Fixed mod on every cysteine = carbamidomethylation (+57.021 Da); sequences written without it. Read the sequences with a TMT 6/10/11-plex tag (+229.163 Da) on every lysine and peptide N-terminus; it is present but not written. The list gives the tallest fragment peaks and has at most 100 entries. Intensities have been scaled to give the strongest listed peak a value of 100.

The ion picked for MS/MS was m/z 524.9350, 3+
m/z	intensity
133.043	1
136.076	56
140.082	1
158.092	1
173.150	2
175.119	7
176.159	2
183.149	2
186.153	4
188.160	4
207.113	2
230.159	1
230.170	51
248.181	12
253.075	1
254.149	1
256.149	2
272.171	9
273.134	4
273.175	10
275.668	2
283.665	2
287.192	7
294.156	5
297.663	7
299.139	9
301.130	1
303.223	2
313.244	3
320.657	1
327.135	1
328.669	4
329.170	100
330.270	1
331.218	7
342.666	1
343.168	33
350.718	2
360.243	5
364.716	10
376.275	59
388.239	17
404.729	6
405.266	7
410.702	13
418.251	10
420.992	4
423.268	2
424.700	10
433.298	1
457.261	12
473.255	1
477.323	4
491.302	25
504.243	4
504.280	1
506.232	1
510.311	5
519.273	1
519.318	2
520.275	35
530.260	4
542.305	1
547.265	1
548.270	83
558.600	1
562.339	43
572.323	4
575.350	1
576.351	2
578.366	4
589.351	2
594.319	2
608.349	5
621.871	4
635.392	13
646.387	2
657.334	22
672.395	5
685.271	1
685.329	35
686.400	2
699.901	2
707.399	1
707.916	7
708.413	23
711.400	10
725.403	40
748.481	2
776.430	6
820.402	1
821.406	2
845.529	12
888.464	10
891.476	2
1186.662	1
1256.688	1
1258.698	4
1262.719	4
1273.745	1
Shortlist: {"GTCHYYAN(deam)K": "99%"}
Mods: deamidation on N8 | Monoisotopic mass: 1571.7808 Da | Precursor mass error: +1.5 ppm | Share of listed intensity explained: 57% | Protein: Collagen alpha-2(IV) chain (COL4A2, P08572) | Position in protein: 1663-1671 | Residues whose order the peaks leave open: none
Fragment matches:
imm(C(cam))	133.04
imm(Y)	136.08
whole tag	230.17
HY-CO internal	273.13
b1	287.19
YY-CO internal	299.14
HY internal	301.13
YY internal	327.14
b4²⁺	343.17
a2	360.24
y1	376.28
b2	388.24
b5²⁺	424.70
y2	491.30
b6²⁺	506.23
a3	520.28
b3-H2O	530.26
b3	548.27
y3	562.34
a4	657.33
b4	685.33
y4	725.40
y5	888.46

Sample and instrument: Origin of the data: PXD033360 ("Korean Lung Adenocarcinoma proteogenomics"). Species of origin: Homo sapiens. Conditions of this sample: material: lung tissue; clinical group: never-smoker lung adenocarcinoma without EGFR or ALK alteration; extract: tryptic peptides, high-pH reversed-phase fraction, global proteome; fraction: 10. The protease here was trypsin. Instrument used: Q Exactive. Fragmentation used: HCD.